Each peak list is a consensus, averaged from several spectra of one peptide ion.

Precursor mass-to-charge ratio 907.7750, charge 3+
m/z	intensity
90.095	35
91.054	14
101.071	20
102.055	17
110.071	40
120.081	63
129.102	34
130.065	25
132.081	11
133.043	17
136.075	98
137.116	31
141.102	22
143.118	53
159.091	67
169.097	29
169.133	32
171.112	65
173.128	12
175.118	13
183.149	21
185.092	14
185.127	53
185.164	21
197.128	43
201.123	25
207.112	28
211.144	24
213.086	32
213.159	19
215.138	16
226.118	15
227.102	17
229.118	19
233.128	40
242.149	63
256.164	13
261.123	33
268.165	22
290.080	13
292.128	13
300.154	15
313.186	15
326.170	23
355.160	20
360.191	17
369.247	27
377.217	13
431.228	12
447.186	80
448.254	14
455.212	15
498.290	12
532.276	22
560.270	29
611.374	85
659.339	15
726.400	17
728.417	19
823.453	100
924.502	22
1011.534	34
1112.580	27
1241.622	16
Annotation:
185.13 → y1
256.16 → y2
369.25 → y3
498.29 → y4
611.37 → y5
726.40 → y6
823.45 → y7
924.50 → y8
1011.53 → y9
1112.58 → y10
1241.62 → y11
171.11 → b2
242.15 → b3
143.12 → a2
300.15 → ADL internal
326.17 → PDL internal
447.19 → PYAD internal
455.21 → PDLE internal
560.27 → PYADL internal
659.34 → PYADLV internal
102.06 → imm. E
133.04 → imm. C(cam)
136.08 → imm. Y
159.09 → imm. W
Peptide matches:
1. GLAYAPYADLVWC(+57.02)ETSTPDLELAR(+10.01) (very high, 99%)
Theoretical neutral mass: 2720.3031 Da; Intensity explained: 51%; From protein: Isocitrate lyase (aceA, P0A9G6); Location: 276-299; Organism: Escherichia coli; Order not shown by the fragments: G1-L2, Y4-C13

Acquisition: The origin of the sample is Escherichia coli. Precursor fragmentation: HCD.